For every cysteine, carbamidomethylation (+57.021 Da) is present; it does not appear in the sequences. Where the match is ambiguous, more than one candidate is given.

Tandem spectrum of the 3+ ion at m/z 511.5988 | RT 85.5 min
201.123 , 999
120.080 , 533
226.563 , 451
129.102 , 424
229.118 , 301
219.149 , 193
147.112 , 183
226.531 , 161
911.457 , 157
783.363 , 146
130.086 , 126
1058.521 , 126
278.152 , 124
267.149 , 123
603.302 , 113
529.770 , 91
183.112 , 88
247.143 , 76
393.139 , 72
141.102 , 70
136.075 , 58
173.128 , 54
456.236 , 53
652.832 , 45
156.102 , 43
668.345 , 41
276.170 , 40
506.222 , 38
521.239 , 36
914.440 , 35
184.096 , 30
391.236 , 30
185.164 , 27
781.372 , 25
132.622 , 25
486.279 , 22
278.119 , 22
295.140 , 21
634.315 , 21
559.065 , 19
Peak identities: imm F 120.080; y1-18 129.102; y1-17 130.086; imm Y 136.075; y1 147.112; a2 201.123; internal-VF-28 219.149; b2 229.118; internal-VF 247.143; internal-FF-28 267.149; internal-FK 276.170; y2 278.152; internal-FF 295.140; y3 391.236; internal-DNY 393.139; y7^2+ 456.236; internal-DNYL 506.222; y8^2+ 529.770; y9^2+ 603.302; y10^2+ 652.832; y5 668.345; y6 783.363; y7 911.457; y8 1058.521
What it could be:
- DLVFFKDNYLMK: 0.99
Precursor error: +0.1 ppm
Intensity explained: 78%
Bond coverage: 9 of 11
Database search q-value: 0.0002
Protein: YeeE/YedE family protein (CBS1_01885, A0ABX5QQ89)
Precursor neutral mass: 1531.775 Da

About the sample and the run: This one is from Fervidobacterium changbaicum. Bead-beating protein extraction, short SDS-PAGE migration, single band excision, cysteine alkylation, trypsin digestion; Exploris 480 data-dependent acquisition, label-free spectral counting. Conditions of this sample: strain: CBS-1; genome: CP026721. Proteins were proteolysed with trypsin. Note that the instrument was Orbitrap Exploris 480.